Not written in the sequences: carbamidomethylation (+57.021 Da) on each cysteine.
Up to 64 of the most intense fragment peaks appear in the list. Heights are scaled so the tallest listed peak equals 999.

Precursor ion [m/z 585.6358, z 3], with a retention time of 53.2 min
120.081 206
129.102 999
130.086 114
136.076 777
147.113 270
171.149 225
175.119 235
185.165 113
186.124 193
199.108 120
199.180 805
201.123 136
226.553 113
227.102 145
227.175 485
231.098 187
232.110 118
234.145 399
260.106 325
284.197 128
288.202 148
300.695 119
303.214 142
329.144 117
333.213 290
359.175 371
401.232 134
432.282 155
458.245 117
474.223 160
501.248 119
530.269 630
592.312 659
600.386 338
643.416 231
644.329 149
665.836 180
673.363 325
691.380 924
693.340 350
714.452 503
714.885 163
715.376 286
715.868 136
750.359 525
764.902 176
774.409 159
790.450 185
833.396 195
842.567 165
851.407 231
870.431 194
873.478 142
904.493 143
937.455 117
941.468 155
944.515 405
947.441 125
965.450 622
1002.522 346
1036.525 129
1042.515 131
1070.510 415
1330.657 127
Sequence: RMIEYGTNVVCVVSK
Est. probability: 99%
Also possible: none in contention
Mods: only the fixed ones
Theoretical neutral mass: 1753.8855 Da
Matched intensity: 49%
Bonds covered: 11 of 14
Protein match: Succinyl-CoA synthetase, alpha subunit (Ferpe_0306, H9UAA4)
Peaks accounted for: 129.102 -> y1-H2O, 691.380 -> y6, 136.076 -> Y immonium, 592.312 -> y5, 965.450 -> b8, 750.359 -> b6, 234.145 -> y2, 359.175 -> int. VVC, 693.340 -> b5, 260.106 -> int. VC, 673.363 -> y6-H2O, 333.213 -> y3, 147.113 -> y1, 851.407 -> b7, 833.396 -> b7-H2O, 790.450 -> y7, 474.223 -> b8-H2O^2+, 432.282 -> y4, 904.493 -> y8, 401.232 -> b3, 947.441 -> b8-H2O, 232.110 -> int. VC-CO, 458.245 -> int. VVCV, 937.455 -> a8, 130.086 -> y1-NH3

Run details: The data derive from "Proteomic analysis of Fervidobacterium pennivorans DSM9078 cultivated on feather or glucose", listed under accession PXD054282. Sampled organism(s): Fervidobacterium pennivorans DSM 9078. Sample conditions: strain: DSM 9078; genome: CP003260. The digestion used trypsin. Measured on Orbitrap Exploris 480.